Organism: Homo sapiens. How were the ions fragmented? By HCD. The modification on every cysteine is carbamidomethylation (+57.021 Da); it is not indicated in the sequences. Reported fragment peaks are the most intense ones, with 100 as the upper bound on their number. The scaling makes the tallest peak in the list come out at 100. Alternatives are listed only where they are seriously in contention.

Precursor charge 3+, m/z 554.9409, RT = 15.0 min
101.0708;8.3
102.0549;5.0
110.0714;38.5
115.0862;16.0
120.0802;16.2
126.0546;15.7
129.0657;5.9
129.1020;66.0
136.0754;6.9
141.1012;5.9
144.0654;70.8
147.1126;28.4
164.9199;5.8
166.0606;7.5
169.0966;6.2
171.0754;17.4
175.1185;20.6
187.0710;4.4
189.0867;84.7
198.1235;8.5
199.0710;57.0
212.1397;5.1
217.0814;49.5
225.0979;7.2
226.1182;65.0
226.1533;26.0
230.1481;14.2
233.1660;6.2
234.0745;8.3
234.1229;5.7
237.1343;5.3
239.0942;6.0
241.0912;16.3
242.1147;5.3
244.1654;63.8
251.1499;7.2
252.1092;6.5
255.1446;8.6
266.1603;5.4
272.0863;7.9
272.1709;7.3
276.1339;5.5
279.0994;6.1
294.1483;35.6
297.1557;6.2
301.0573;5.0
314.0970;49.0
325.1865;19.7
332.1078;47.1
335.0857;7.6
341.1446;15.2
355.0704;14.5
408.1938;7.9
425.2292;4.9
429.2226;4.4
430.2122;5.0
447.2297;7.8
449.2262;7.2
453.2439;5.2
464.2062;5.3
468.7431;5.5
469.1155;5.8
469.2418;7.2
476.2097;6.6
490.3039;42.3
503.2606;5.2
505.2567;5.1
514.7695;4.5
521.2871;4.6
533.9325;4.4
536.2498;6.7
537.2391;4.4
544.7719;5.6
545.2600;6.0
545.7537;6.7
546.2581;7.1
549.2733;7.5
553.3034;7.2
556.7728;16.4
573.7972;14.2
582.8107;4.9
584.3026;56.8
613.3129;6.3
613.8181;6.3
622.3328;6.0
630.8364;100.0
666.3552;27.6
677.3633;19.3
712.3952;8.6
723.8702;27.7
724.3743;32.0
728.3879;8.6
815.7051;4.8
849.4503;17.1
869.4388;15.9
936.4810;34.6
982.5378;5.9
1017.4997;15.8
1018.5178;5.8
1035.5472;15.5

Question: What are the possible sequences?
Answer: DTDAPQVSHKPGGEPK
Confidence: 99%

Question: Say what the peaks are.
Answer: 147.11 (y(1)), 244.17 (y(2)), 584.30 (y(6)), 712.40 (y(7)), 849.45 (y(8)), 425.23 (y(8)²⁺), 936.48 (y(9)), 468.74 (y(9)²⁺), 1035.55 (y(10)), 630.84 (y(12)²⁺), 666.36 (y(13)²⁺), 723.87 (y(14)²⁺), 217.08 (b(2)), 332.11 (b(3)), 476.21 (b(9)²⁺), 129.10 (y(1)-H2O), 226.15 (y(2)-H2O), 469.24 (y(5)-H2O), 1018.52 (y(10)-NH3), 573.80 (y(11)-NH3²⁺), 199.07 (b(2)-H2O), 314.10 (b(3)-H2O), 189.09 (a(2)), 141.10 (int(AP-CO)), 169.10 (int(AP)), 187.07 (int(DA)), 198.12 (int(PQ-CO)), 225.10 (int(SH)), 226.12 (int(PQ)), 266.16 (int(HK)), 297.16 (int(APQ)), 325.19 (int(PQV)), 341.14 (int(PGGE)), 549.27 (int(PQVSH)), 101.07 (Q immonium), 102.05 (E immonium), 110.07 (H immonium), 724.37 (y(14)²⁺+i)

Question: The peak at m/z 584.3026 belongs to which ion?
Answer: Ion: y(6). m/z: 584.3026. Corresponds to the last 6 residues (PGGEPK), charge 1+.

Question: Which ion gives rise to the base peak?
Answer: Peak at m/z 630.8364, assigned y(12)²⁺: the last 12 residues (PQVSHKPGGEPK), charge 2+.